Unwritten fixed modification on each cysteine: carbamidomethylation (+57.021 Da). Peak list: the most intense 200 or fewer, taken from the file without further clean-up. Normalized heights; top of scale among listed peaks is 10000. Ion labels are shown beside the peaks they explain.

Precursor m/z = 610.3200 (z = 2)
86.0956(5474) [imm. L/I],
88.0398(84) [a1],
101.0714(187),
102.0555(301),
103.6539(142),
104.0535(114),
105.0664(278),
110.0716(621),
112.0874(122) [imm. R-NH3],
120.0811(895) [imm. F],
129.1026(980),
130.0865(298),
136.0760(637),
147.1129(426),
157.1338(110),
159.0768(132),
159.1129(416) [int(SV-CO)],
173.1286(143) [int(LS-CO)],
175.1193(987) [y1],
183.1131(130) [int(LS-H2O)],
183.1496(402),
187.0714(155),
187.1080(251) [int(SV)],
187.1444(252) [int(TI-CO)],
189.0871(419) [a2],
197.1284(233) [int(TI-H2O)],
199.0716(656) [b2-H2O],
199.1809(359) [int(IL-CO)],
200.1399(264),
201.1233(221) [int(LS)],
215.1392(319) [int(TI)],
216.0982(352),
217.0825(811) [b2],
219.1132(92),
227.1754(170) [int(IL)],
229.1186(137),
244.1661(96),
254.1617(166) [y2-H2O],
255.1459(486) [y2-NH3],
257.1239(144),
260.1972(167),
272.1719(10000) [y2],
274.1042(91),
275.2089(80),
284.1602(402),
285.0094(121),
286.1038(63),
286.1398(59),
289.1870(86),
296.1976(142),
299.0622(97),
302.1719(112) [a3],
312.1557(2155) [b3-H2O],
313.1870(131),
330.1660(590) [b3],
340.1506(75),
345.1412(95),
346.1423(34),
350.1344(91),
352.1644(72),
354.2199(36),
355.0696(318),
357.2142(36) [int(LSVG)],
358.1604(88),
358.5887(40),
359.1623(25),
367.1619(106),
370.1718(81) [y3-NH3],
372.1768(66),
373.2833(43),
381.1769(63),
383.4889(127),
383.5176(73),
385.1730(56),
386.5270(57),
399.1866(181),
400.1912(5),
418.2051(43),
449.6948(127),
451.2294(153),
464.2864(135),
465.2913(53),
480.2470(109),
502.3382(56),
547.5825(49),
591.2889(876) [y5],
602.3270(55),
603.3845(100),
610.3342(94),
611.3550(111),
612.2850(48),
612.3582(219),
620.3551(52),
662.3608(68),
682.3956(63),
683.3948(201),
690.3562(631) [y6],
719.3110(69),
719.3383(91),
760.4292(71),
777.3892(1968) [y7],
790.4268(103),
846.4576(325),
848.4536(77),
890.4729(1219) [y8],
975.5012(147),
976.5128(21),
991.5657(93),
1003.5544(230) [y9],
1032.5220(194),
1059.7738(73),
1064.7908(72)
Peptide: DTILSVGFDPR
Estimated probability: 99%
Modified residues: none
Monoisotopic mass: 1218.6245 Da
Share of listed intensity explained: 72%
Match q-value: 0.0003
Neutral mass: 1218.625 Da
Order not fixed by the main ion series: D1-T2, G7-D9

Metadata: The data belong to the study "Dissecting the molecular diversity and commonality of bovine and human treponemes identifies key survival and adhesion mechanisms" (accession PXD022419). Digestion protease: trypsin. Instrument | Q Exactive.